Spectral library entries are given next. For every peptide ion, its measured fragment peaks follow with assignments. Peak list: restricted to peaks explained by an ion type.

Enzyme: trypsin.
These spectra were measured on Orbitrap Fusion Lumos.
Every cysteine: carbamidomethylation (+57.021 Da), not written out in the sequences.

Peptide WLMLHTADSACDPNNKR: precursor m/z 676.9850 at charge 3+
mz: 110.071, ab: 8, label: imm(H)
mz: 133.043, ab: 6, label: imm(C(cam))
mz: 159.091, ab: 16, label: imm(W)
mz: 175.118, ab: 8, label: y1+
mz: 239.113, ab: 6, label: internal HT
mz: 251.150, ab: 4, label: internal LH
mz: 272.175, ab: 25, label: a2+
mz: 276.064, ab: 4, label: internal CD
mz: 300.171, ab: 18, label: b2+
mz: 382.189, ab: 5, label: internal MLH
mz: 431.211, ab: 5, label: b3+
mz: 452.208, ab: 5, label: y7++
mz: 531.304, ab: 4, label: y4+
mz: 577.260, ab: 3, label: y15+++
mz: 611.331, ab: 6, label: y5-NH3+
mz: 614.956, ab: 4, label: y16+++
mz: 624.274, ab: 3, label: y11++
mz: 628.353, ab: 100, label: y5+
mz: 674.797, ab: 7, label: y12++
mz: 743.333, ab: 14, label: y13++
mz: 799.881, ab: 4, label: y14++
mz: 856.378, ab: 3, label: y15-H2O++
mz: 903.411, ab: 14, label: y7+
mz: 968.470, ab: 2, label: b8+
mz: 974.451, ab: 2, label: y8+
mz: 1176.493, ab: 5, label: y10+
mz: 1247.545, ab: 6, label: y11+
mz: 1348.597, ab: 8, label: y12+
mz: 1467.638, ab: 11, label: y13-H2O+
mz: 1729.766, ab: 22, label: y15+
How sure: high, 99%